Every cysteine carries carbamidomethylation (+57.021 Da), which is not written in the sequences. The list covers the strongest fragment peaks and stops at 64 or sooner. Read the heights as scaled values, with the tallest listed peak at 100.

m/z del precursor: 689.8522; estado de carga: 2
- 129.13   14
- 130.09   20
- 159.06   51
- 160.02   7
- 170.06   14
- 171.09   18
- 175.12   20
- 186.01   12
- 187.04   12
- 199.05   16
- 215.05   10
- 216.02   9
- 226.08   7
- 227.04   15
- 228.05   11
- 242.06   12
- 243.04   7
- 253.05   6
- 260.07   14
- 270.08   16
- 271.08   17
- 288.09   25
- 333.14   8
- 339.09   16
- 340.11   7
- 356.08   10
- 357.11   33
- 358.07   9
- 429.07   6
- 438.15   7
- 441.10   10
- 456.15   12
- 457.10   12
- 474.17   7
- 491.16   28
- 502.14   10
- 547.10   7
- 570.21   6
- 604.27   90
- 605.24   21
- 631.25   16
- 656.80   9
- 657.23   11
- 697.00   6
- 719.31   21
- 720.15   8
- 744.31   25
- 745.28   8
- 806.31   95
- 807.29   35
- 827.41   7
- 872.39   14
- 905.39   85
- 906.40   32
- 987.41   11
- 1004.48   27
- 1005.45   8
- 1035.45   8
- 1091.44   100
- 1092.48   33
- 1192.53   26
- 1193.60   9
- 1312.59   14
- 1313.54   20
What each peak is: 175.12 y1 +R | 333.14 y3 +AS | 491.16 y5 +GT | 604.27 y6 +I | 719.31 y7 +D | 806.31 y8 +S | 905.39 y9 +V | 1004.48 y10 +V | 1091.44 y11 +S | 1192.53 y12 +T | 288.09 b2 +WT | 987.41 y10-NH3 | 270.08 b2-H2O | 271.08 b2-NH3 | 357.11 b3-H2O | 456.15 b4-H2O | 260.07 a2 | 358.07 b3-H2O 13C | 605.24 y6 13C | 720.15 y7 13C | 807.29 y8 13C | 906.40 y9 13C | 1005.45 y10 13C | 1092.48 y11 13C | 1193.60 y12 13C
Best hit: WTSVVSDIGTASR (confidence 99%)
Mods: none
Theoretical neutral mass: 1377.6888 Da
Error: +0.7 ppm
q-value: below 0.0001
Protein: peptidylprolyl isomerase (Tery_1312, Q116D7)
Protein positions: 92-104
Protein's organism: Trichodesmium erythraeum
Residues whose order the peaks leave open: G9-T10, A11-S12

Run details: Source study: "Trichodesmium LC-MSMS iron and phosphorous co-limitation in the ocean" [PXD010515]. This one is from Trichodesmium erythraeum IMS101. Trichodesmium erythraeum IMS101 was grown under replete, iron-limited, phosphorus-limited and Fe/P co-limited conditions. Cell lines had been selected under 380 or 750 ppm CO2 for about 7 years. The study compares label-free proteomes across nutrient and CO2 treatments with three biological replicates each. Sample details: strain: IMS101. enzyme=trypsin. Acquisition was done on Orbitrap Fusion. Low-resolution MS/MS; allow 0.5 m/z on fragment masses.